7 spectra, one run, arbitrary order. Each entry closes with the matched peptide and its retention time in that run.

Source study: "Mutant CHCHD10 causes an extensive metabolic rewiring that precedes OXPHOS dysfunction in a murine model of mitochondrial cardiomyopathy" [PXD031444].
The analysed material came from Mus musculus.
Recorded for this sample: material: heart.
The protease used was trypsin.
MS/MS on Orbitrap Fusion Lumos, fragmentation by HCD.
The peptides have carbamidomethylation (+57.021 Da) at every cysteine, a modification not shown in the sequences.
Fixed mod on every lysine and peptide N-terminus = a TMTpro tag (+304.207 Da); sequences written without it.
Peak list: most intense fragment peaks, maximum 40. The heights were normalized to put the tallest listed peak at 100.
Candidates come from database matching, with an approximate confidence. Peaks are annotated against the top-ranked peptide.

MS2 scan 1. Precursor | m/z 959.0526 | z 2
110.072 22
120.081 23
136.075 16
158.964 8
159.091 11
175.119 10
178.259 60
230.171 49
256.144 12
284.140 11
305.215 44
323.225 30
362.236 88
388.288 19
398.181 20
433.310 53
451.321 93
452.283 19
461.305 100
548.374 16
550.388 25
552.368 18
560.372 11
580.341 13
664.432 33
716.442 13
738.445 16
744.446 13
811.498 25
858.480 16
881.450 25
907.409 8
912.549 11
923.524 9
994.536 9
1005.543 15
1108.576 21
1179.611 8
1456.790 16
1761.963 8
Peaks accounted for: 451.32 (y1+), 550.39 (y2+), 664.43 (y3+), 811.50 (y4+), 912.55 (y5+), 1456.79 (y9+), 362.24 (b1+), 461.31 (b2+), 858.48 (b5+), 1005.54 (b6+), 433.31 (a2+), 256.14 (int. PW-CO), 284.14 (int. PW), 398.18 (int. PWN), 120.08 (immonium F), 159.09 (immonium W), 305.22 (intact tag)
Peptide call: GVPWNFTFNVK, 0.99
Eluted at 94.0 min

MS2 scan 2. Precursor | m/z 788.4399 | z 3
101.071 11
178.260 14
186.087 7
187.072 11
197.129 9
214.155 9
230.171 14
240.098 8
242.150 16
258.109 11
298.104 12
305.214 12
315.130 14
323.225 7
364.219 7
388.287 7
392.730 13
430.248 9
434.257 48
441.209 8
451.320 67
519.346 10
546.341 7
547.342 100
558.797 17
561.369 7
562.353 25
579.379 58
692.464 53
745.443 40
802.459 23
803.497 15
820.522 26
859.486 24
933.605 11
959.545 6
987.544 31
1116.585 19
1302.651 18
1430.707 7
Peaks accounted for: 451.32 (y1+), 579.38 (y2+), 692.46 (y3+), 820.52 (y4+), 933.61 (y5+), 434.26 (b1+), 547.34 (b2+), 745.44 (b4+), 802.46 (b5+), 859.49 (b6+), 987.54 (b7+), 1116.59 (b8+), 1302.65 (b10+), 1430.71 (b11+), 561.37 (y2-H2O+), 562.35 (y2-NH3+), 803.50 (y4-NH3+), 519.35 (a2+), 959.55 (a7+), 186.09 (int. GQ), 187.07 (int. EG), 214.16 (int. QL-CO), 240.10 (int. QE-H2O), 242.15 (int. QL), 258.11 (int. QE), 315.13 (int. GQE), 441.21 (int. PTGGQ), 101.07 (immonium Q), 305.21 (intact tag)
Peptide call: ELPTGGQEGEQLQLQK, 0.99
Eluted at 56.6 min

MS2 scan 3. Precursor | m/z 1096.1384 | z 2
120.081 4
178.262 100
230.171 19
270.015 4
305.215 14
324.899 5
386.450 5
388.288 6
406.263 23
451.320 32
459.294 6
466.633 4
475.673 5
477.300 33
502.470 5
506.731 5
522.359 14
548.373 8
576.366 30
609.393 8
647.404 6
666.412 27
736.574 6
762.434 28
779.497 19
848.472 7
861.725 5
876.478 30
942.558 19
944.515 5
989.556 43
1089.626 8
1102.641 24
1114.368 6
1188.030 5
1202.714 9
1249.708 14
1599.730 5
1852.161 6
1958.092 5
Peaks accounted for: 451.32 (y1+), 522.36 (y2+), 609.39 (y3+), 666.41 (y4+), 779.50 (y5+), 942.56 (y6+), 1089.63 (y7+), 1202.71 (y8+), 406.26 (b1+), 477.30 (b2+), 576.37 (b3+), 647.40 (b4+), 762.43 (b5+), 876.48 (b6+), 989.56 (b7+), 1102.64 (b8+), 1249.71 (b9+), 459.29 (b2-H2O+), 548.37 (a3+), 120.08 (immonium F), 305.22 (intact tag)
Peptide call: TAVADNLLFYLGSAK, 0.99
Eluted at 105.9 min

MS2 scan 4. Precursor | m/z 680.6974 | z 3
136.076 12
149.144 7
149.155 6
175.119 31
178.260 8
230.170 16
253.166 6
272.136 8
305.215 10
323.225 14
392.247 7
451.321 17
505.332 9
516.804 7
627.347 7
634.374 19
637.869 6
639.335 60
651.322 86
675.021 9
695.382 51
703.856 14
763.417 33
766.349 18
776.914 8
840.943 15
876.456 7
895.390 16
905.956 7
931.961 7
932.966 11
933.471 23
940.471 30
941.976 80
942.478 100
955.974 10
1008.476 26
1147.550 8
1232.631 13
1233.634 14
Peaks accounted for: 175.12 (y1+), 651.32 (y5+), 766.35 (y6+), 895.39 (y7+), 1008.48 (y8+), 639.34 (y10++), 703.86 (y11++), 392.25 (b1+), 505.33 (b2+), 634.37 (b3+), 763.42 (b4+), 516.80 (b6++), 637.87 (b8++), 695.38 (b9++), 776.91 (b10++), 840.94 (b11++), 876.46 (b12++), 272.14 (y2-NH3+), 1147.55 (y9-NH3+), 675.02 (parent-NH3+++), 136.08 (immonium Y), 305.22 (intact tag)
Peptide call: SLEELRLEDYQANR, 0.99
Eluted at 53.0 min

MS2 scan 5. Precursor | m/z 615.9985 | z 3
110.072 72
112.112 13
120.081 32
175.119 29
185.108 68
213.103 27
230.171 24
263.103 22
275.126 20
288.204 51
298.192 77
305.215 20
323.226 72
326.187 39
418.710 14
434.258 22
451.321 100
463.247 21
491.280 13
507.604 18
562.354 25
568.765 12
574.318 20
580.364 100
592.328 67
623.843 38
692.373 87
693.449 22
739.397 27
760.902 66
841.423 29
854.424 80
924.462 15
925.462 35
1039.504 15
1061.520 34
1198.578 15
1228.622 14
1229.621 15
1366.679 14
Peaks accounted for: 451.32 (y1+), 580.36 (y2+), 693.45 (y3+), 434.26 (b1+), 491.28 (b2+), 592.33 (b3+), 739.40 (b4+), 854.42 (b5+), 925.46 (b6+), 1039.50 (b7+), 562.35 (y2-H2O+), 574.32 (b3-H2O+), 120.08 (immonium F), 305.22 (intact tag)
Peptide call: EGTFDANNLEK, 0.99
Eluted at 48.2 min

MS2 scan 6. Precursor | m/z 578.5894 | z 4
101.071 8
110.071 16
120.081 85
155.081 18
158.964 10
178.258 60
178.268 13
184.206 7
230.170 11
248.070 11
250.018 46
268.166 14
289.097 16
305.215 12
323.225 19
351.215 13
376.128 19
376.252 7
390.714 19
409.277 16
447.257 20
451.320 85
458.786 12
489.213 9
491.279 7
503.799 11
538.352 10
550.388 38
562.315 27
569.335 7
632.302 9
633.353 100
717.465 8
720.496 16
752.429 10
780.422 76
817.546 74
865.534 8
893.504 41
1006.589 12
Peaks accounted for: 451.32 (y1+), 550.39 (y2+), 720.50 (y4+), 817.55 (y5+), 409.28 (y5++), 491.28 (b2+), 562.32 (b3+), 633.35 (b4+), 780.42 (b5+), 893.50 (b6+), 1006.59 (b7+), 752.43 (a5+), 155.08 (int. PG), 248.07 (int. SC), 268.17 (int. IPG), 289.10 (int. CQ), 376.13 (int. SCQ), 489.21 (int. LSCQ), 101.07 (immonium Q), 120.08 (immonium F), 305.22 (intact tag)
Peptide call: DAAAFLLSCQIPGLVK, 0.99
Eluted at 104.9 min

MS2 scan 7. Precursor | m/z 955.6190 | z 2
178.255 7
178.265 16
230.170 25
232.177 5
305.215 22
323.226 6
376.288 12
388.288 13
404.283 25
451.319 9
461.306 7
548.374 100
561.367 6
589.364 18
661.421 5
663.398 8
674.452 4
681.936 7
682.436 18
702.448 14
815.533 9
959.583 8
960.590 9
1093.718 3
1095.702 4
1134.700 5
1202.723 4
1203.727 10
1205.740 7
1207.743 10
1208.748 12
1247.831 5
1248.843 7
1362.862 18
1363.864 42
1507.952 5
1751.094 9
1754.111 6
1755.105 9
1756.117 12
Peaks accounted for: 451.32 (y1+), 548.37 (y2+), 663.40 (y3+), 1095.70 (y4+), 404.28 (b1+), 461.31 (b2+), 589.36 (b3+), 702.45 (b4+), 815.53 (b5+), 1247.83 (b6+), 1362.86 (b7+), 681.94 (b7++), 376.29 (a1+), 561.37 (a3+), 674.45 (a4+), 661.42 (int. LKD), 305.22 (intact tag), 1248.84 (b6+ isotope)
Peptide call: VGQLLKDPK, 0.99
Eluted at 56.7 min